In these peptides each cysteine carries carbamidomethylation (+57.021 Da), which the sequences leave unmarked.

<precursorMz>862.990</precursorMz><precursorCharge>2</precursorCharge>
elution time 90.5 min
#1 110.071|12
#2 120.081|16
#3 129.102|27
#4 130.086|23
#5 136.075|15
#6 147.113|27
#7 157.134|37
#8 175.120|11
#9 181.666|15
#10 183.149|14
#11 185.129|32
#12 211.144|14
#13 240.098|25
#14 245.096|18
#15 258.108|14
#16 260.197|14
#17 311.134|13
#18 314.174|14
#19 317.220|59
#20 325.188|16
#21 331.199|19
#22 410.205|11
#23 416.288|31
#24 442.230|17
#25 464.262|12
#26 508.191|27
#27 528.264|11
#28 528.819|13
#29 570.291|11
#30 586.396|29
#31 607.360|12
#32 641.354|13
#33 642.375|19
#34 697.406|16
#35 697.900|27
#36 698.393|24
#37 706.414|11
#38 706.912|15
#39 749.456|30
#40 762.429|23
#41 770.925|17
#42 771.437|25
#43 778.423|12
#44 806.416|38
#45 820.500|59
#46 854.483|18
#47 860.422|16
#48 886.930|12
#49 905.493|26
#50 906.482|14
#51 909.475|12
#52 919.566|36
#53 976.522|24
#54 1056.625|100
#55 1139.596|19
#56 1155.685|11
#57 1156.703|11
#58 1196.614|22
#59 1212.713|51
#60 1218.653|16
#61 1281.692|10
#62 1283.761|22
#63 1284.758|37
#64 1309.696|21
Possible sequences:
#1 ALEQAGVHVAYGLVGLK - 0.99
Formula: C79H129N21O22
Monoisotopic mass: 1723.9621 Da
Bonds covered: 15 of 16
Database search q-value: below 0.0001
Protein match: Polyphosphate kinase (ppk, P9WHV9)
Location: 473-489
Annotated peaks: 147.113 is y1; 260.197 is y2; 317.220 is y3; 416.288 is y4; 586.396 is y6; 749.456 is y7; 820.500 is y8; 919.566 is y9; 1056.625 is y10; 528.819 is y10^2; 1155.685 is y11; 1212.713 is y12; 1283.761 is y13; 642.375 is y13^2; 706.414 is y14^2; 770.925 is y15^2; 185.129 is b2; 314.174 is b3; 442.230 is b4; 570.291 is b6; 806.416 is b8; 905.493 is b9; 976.522 is b10; 1139.596 is b11; 1196.614 is b12; 1309.696 is b13; 129.102 is y1-H2O; 130.086 is y1-NH3; 697.900 is y14-NH3^2; 762.429 is y15-NH3^2; 157.134 is a2; 778.423 is a8; 854.483 is p-NH3^2; 240.098 is internal EQ-H2O; 258.108 is internal EQ; 110.071 is H immonium; 136.075 is Y immonium; 706.912 is y14^2 isotope

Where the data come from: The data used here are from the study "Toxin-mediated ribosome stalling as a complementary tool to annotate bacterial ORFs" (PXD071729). The sample derives from Mycobacterium tuberculosis H37Rv. Digestion: trypsin. The instrument in this experiment was Orbitrap Eclipse.